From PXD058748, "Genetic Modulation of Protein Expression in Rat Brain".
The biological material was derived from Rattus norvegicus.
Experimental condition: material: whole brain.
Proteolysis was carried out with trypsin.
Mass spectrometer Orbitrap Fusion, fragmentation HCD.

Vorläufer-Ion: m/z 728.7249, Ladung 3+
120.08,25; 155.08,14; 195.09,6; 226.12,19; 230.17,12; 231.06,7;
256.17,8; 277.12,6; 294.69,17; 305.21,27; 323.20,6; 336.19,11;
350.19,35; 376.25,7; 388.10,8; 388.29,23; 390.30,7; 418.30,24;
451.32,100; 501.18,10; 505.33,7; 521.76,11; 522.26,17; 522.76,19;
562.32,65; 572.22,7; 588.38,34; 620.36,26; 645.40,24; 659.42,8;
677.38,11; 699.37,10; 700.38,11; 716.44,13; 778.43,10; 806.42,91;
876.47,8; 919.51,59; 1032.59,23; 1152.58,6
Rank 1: [TMTpro]-LSDGELLFEC[Carbamidomethyl]AGHK[TMTpro]
Certainty: 0.99
Other possibilities: none in contention
Chemical formula: C84[13C]14H156N20[15N]4O29S
Share of listed intensity explained: 64%
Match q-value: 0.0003
Protein's organism: Rattus norvegicus
Observed mass: 2183.153 Da
Ions assigned:
120.08,25 imm. F; 155.08,14 ?; 195.09,6 internal GH; 226.12,19 ?; 230.17,12 ?; 231.06,7 ?;
256.17,8 ?; 277.12,6 internal FE; 294.69,17 y(2) 2+; 305.21,27 tag ion; 323.20,6 y(3) 2+; 336.19,11 ?;
350.19,35 ?; 376.25,7 ?; 388.10,8 ?; 388.29,23 ?; 390.30,7 a(1); 418.30,24 b(1);
451.32,100 y(1); 501.18,10 ?; 505.33,7 b(2); 521.76,11 ?; 522.26,17 ?; 522.76,19 ?;
562.32,65 ?; 572.22,7 ?; 588.38,34 y(2); 620.36,26 b(3); 645.40,24 y(3); 659.42,8 ?;
677.38,11 b(4); 699.37,10 ?; 700.38,11 ?; 716.44,13 y(4); 778.43,10 a(5); 806.42,91 b(5);
876.47,8 y(5); 919.51,59 b(6); 1032.59,23 b(7); 1152.58,6 y(7)